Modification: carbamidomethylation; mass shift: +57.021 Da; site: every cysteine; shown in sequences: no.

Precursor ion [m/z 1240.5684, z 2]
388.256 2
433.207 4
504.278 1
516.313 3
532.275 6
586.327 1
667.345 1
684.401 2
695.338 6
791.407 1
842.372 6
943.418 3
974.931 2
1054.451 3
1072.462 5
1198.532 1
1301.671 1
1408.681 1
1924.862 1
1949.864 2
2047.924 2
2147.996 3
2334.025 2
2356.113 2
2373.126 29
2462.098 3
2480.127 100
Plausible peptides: no peptide assigned
Precursor neutral mass: 2479.122 Da

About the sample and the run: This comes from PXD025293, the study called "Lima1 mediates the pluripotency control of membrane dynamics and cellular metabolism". The sample under study is from Mus musculus. Conditions of this sample: treatment: proximity-dependent biotinylation of Lima1 interactors; extract: anti-biotin antibody enrichment of biotinylated peptides. Proteins were digested with trypsin. The instrument was timsTOF Pro. Fragments with a clear isotope pattern were recalculated as singly charged ions.